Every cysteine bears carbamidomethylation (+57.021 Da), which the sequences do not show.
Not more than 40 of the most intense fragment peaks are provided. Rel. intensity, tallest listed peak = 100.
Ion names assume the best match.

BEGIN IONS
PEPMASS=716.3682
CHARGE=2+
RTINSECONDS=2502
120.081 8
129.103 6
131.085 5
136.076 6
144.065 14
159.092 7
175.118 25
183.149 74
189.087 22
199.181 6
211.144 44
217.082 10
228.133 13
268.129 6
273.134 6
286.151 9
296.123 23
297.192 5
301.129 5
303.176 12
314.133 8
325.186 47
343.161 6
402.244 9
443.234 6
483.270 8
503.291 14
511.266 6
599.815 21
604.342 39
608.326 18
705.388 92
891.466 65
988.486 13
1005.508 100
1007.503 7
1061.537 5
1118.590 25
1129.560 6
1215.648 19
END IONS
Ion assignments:
immonium W	159.092
y1	175.118
int PL-CO	183.149
a2	189.087
int PL	211.144
b2	217.082
int LN	228.133
int NW-CO	273.134
y2-NH3	286.151
b3-H2O	296.123
int NW	301.129
y2	303.176
b3	314.133
int PLN	325.186
y3	402.244
y4	503.291
int PLNW	511.266
y10-NH3²⁺	599.815
y5	604.342
y10²⁺	608.326
y6	705.388
y7	891.466
y8-NH3	988.486
y8	1005.508
y9	1118.590
b10	1129.560
y10	1215.648
Candidates, best first: {"DTPLNWTTTVQR": "99%"}
Modifications: none | Molecular formula: C62H98N18O21 | Precursor error: +4.5 ppm | Explained intensity: 89% | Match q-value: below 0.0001 | Observed mass: 1430.722 Da | Order not fixed by the main ion series: D1-T2

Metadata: The proteins were cleaved with trypsin. Instrument used: Q Exactive. Fragmentation used: HCD.